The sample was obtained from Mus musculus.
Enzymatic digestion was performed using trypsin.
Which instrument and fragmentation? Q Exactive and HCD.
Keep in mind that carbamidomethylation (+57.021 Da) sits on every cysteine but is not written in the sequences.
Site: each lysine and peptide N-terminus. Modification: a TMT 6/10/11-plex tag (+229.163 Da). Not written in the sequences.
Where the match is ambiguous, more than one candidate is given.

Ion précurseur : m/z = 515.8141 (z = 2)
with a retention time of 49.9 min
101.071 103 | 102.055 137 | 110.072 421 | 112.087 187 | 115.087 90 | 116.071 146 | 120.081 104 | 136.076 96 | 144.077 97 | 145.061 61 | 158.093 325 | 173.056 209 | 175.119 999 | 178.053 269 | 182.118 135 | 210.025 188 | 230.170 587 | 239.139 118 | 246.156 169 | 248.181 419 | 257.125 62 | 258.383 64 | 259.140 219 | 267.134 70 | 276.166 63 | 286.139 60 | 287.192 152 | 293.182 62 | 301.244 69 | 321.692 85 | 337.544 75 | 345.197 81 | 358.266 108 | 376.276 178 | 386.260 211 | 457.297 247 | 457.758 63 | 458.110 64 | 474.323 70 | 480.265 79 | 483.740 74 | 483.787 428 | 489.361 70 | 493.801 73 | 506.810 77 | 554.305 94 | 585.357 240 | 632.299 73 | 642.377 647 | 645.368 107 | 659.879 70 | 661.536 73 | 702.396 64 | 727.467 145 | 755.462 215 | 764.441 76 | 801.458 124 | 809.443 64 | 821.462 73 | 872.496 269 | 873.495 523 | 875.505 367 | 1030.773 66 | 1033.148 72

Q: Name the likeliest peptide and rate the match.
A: {"GVAQGLTR": "99%"}

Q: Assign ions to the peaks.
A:
- 175.119: y1
- 642.377: b5
- 230.170: whole tag
- 158.093: y1-NH3
- 457.297: b3
- 585.357: b4
- 259.140: y2-NH3
- 755.462: b6
- 386.260: b2
- 112.087: immonium R-NH3
- 287.192: b1
- 727.467: a6
- 358.266: a2
- 645.368: y6
- 101.071: immonium Q
- 506.810: precursor-H2O^2+
- 276.166: y2
- 257.125: int(AQG)